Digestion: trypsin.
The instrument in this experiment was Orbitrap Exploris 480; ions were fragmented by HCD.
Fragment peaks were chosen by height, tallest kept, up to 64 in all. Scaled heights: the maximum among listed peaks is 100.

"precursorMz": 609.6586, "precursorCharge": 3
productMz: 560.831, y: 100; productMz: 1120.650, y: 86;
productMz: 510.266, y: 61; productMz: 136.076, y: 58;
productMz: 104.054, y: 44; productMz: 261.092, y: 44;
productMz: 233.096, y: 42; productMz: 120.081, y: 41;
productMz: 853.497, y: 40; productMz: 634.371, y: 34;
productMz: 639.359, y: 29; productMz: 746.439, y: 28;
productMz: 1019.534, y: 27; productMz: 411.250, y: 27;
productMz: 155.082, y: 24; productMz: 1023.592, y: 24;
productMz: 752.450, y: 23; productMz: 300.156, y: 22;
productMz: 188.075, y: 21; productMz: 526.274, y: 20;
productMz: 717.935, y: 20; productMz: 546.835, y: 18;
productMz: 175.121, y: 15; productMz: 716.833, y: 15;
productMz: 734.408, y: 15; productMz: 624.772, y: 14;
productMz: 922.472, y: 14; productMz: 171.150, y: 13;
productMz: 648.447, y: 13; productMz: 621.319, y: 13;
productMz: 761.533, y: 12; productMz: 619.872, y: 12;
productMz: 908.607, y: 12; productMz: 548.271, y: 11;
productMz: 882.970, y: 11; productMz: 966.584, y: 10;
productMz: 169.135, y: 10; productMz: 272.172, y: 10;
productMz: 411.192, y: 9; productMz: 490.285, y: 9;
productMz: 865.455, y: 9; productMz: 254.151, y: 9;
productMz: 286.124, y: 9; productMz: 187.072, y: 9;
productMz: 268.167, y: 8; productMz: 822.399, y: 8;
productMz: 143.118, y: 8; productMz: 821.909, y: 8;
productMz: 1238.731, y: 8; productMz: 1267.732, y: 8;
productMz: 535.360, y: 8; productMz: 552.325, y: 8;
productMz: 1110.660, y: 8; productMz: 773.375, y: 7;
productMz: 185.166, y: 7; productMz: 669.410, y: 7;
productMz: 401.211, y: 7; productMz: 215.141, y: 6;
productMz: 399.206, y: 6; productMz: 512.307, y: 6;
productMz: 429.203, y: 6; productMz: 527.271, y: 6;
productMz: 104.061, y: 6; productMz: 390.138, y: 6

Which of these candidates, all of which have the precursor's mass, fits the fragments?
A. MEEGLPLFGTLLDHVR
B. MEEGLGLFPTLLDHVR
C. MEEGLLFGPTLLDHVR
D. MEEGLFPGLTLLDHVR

Option D.

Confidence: secure
Fragment assignments: 104.05 (immonium M) | 120.08 (immonium F) | 155.08 (internal PG) | 175.12 (y1) | 187.07 (internal EG) | 215.14 (internal LT) | 233.10 (a2) | 261.09 (b2) | 268.17 (internal PGL) | 300.16 (internal EGL) | 390.14 (b3) | 411.25 (y3) | 429.20 (internal EEGL) | 512.31 (y9(2+)) | 526.27 (y4) | 552.33 (y10-NH3(2+)) | 560.83 (y10(2+)) | 634.37 (y11(2+)) | 639.36 (y5) | 752.45 (y6) | 853.50 (y7) | 966.58 (y8) | 1023.59 (y9) | 1120.65 (y10) | 1267.73 (y11)